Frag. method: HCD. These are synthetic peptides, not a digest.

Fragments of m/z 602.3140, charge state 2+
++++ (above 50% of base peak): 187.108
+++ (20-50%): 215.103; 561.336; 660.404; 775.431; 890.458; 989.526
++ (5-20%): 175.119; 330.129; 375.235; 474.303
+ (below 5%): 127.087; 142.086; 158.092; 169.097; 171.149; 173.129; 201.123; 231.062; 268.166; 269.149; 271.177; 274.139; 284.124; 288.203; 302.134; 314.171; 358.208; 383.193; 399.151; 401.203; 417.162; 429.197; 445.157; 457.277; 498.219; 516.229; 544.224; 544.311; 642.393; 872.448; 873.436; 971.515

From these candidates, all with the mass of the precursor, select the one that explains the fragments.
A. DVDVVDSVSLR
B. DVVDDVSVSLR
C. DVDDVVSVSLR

Candidate B. In terms of matched b and y ions, the counts are 10 for A, 13 for B and 11 for C.

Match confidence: confident
Marked peaks: 158.092 = y1-NH3 | 173.129 = int SL-CO | 175.119 = y1 | 187.108 = a2 | 201.123 = int SL | 215.103 = b2 | 231.062 = int DD | 271.177 = y2-NH3 | 274.139 = int SVS | 284.124 = int DVS-H2O | 288.203 = y2 | 302.134 = int DVS | 314.171 = b3 | 330.129 = int VDD | 358.208 = y3-NH3 | 375.235 = y3 | 401.203 = a4 | 417.162 = int DDVS | 429.197 = b4 | 457.277 = y4-NH3 | 474.303 = y4 | 516.229 = a5 | 544.224 = b5 | 544.311 = y5-NH3 | 561.336 = y5 | 642.393 = y6-H2O | 660.404 = y6 | 775.431 = y7 | 872.448 = y8-H2O | 873.436 = y8-NH3 | 890.458 = y8 | 971.515 = y9-H2O | 989.526 = y9